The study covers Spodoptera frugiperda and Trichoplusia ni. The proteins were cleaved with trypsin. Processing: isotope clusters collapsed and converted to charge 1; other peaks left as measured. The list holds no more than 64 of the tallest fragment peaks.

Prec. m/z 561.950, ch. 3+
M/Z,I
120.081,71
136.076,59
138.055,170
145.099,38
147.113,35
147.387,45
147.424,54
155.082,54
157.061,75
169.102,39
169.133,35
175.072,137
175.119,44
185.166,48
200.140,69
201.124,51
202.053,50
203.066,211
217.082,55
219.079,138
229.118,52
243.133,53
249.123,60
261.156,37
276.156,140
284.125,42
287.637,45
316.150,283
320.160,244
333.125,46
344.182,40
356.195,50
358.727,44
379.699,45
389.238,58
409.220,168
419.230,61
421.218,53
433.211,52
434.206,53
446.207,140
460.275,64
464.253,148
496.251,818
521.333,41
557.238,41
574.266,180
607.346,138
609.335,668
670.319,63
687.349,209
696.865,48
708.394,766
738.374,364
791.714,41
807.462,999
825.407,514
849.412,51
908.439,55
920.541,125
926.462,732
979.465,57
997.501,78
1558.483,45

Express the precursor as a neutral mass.
1682.828 Da, where the mass equals 3 times (m/z − 1.00728).

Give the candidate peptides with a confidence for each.
1) AM(ox)NIQLATSEISSFR (prob. 0.99)

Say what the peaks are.
y4+ at 496.251, y8+ at 926.462, y5+ at 609.335, y7+ at 825.407, y6+ at 738.374, b6+ at 687.349, b5+ at 574.266, y3+ at 409.220, b4+ at 446.207, b2+ at 219.079, internal SS at 175.072, y9+ at 997.501, internal SS-H2O at 157.061, imm. F at 120.081, b6-NH3+ at 670.319, y8-H2O+ at 908.439, internal SE at 217.082, b2-CH4SO+ at 155.082, internal EI at 243.133, internal IS at 201.124, internal NIQ at 356.195, b3+ at 333.125, y1+ at 175.119, b5-NH3+ at 557.238

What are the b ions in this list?
b2, b3, b4, b5 and b6.

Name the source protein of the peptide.
THO complex subunit 4 isoform X1 (LOC113499040, A0A7E5W3G4, Trichoplusia ni), residues 179 to 193.